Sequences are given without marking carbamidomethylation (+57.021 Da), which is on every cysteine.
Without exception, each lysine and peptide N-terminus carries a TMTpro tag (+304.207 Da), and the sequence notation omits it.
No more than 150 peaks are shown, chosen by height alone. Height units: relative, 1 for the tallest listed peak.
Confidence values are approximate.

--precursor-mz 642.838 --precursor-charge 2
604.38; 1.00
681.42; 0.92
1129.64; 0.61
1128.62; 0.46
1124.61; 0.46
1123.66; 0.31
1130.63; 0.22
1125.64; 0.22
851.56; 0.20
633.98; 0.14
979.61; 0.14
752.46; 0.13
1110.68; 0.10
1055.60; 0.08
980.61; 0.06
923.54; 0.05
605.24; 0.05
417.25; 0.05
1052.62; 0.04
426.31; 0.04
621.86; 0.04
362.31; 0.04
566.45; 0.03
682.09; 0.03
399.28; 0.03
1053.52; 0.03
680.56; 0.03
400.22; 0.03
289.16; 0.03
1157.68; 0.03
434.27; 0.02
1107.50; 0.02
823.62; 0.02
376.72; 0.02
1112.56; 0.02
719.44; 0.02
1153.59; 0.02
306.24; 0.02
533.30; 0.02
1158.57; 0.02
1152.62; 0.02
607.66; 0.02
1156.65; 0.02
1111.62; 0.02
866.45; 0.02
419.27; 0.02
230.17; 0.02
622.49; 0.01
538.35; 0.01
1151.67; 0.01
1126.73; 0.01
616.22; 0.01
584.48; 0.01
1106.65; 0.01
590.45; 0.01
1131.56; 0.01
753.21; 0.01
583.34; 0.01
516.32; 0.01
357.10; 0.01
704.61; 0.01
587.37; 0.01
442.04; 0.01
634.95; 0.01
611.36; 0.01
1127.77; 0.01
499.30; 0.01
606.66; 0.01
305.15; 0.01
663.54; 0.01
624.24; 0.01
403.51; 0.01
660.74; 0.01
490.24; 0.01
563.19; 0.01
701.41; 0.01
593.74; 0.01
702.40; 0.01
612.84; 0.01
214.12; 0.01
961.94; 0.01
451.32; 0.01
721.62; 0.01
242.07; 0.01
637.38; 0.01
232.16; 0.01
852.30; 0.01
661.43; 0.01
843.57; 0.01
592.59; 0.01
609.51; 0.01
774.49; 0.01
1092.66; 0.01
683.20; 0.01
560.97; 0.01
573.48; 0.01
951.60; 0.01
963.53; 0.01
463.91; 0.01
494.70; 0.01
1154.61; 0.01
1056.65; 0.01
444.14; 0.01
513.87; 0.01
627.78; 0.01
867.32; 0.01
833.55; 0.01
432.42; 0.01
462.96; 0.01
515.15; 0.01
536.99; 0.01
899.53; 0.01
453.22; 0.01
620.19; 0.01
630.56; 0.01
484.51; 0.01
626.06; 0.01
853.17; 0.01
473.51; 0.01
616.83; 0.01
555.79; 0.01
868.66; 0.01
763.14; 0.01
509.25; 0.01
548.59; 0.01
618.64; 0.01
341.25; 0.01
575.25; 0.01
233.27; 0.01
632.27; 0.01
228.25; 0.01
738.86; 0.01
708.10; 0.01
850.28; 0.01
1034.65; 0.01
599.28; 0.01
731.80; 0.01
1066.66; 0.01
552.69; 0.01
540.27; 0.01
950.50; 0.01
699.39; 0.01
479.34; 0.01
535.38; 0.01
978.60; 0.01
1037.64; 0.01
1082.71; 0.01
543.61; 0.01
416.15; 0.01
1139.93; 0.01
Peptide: GGFDAVQMR - near certain
Chemical formula: C49[13C]7H90N14[15N]2O16S
Calculated monoisotopic mass: 1283.6617 Da
Matched intensity: 47%
Observed mass: 1283.661 Da
Order not fixed by the main ion series: G2-F3
Peaks accounted for: y2-NH3 = 289.16 | y2 = 306.24 | b1 = 362.31 | y3-NH3 = 417.25 | y3 = 434.27 | y4 = 533.30 | b3 = 566.45 | y5 = 604.38 | y5 iso1 = 605.24 | prec-H2O²⁺ = 633.98 | b4 = 681.42 | y6 = 719.44 | b5 = 752.46 | a6 = 823.62 | b6 = 851.56 | y8 = 923.54 | b7 = 979.61 | b7 iso1 = 980.61 | b8 = 1110.68 | b8 iso1 = 1111.62

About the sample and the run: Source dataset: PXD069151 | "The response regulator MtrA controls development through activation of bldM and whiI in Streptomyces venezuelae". Organism(s): Streptomyces venezuelae. Sample conditions: strain: NRRL B-65442; material: mycelium from agar colonies; time: 5 days; mixed channels: wild type and mtrA deletion, each on MYM agar and R2YE agar; genome: NZ_CP018074.1. Proteins were digested with trypsin. MS instrument: Orbitrap Eclipse | fragmentation: CID. Fragments were measured at unit resolution, so match them within 0.5 m/z.